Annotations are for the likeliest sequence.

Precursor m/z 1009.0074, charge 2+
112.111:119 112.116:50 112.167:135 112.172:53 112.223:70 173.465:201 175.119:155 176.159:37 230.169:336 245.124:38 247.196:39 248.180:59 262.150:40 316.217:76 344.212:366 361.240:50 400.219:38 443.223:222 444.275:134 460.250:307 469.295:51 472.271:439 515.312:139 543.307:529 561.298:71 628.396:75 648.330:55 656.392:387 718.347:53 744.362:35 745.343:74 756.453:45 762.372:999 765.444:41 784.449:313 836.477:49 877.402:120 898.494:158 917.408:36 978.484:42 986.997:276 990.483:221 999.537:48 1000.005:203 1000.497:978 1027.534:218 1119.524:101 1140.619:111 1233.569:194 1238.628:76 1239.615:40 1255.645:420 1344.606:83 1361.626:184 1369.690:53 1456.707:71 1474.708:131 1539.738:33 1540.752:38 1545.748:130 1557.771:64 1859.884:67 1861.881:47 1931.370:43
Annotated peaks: y1 +R 175.119; y2 +S 262.150; y4 +PT 460.250; y5 +T 561.298; y6 +S 648.330; y7 +N 762.372; y8 +D 877.402; y9 +L 990.483; y10 +E 1119.524; y11 +N 1233.569; y12 +Q 1361.626; y13 +L 1474.708; y14 +A 1545.748; b1 +(tmt)-N 344.212; b2 +Q 472.271; b3 +A 543.307; b4 +L 656.392; b5 +Q 784.449; b6 +N 898.494; b7 +E 1027.534; b8 +L 1140.619; b9 +D 1255.645; b10 +N 1369.690; b11 +S 1456.707; b12 +T 1557.771; y2-NH3 245.124; y4-NH3 443.223; y7-H2O 744.362; y7-NH3 745.343; y12-NH3 1344.606; b9-NH3 1238.628; b12-NH3 1540.752; a1 316.217; a2 444.275; a3 515.312; a4 628.396; a5 756.453; a7 999.537; prec-H2O(2+) 1000.005; prec-NH3(2+) 1000.497; cleaved tag 230.169
Sequence: (tmt)-NQALQNELDNSTPTSR 99%
Modified residues: a TMT 6/10/11-plex tag on the N-terminus; Calculated monoisotopic mass: 2016.0075 Da; Mass error: -3.6 ppm; Explained intensity: 84%; Backbone bonds with an ion: 14 of 15; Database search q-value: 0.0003; Order not shown by the fragments: P13-T14

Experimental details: organism=Thermochaetoides thermophila. Sample conditions: strain: CGMCC 3.17990; material: mycelium; medium: CCM medium; time: 3 days growth; temperature: 30, 50 and 55 °C mixed in one TMT set; fraction: 8. The proteins had been digested by trypsin. MS/MS on Q Exactive Plus, fragmentation by HCD.